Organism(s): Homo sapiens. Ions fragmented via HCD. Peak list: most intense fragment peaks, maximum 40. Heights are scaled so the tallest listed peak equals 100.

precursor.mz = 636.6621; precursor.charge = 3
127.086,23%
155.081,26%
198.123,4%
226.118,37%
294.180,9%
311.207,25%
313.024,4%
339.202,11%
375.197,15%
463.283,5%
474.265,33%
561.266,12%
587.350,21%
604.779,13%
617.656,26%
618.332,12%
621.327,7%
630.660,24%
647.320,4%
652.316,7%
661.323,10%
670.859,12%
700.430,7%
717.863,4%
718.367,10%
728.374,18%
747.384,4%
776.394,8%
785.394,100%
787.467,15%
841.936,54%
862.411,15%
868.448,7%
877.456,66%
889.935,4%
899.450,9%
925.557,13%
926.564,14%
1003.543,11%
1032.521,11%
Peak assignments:
375.197,y3
474.265,y4
587.350,y5
294.180,y5^2+
700.430,y6
787.467,y7
1003.543,y9
621.327,y11^2+
670.859,y12^2+
728.374,y13^2+
785.394,y14^2+
841.936,y15^2+
877.456,y16^2+
617.656,y17^3+
155.081,b2
226.118,b3
339.202,b4
561.266,b11^2+
604.779,b12^2+
661.323,b13^2+
717.863,b14^2+
776.394,y14-H2O^2+
868.448,y16-H2O^2+
652.316,b13-H2O^2+
127.086,a2
198.123,a3
311.207,a4
630.660,p-H2O^3+
Top hit: GPALNDVTHSESLIVAER
Conf.: almost certain, 99%
Modifications: none
Chemical formula: C81H134N24O29
Precursor error: -5.4 ppm
Precursor neutral mass: 1906.964 Da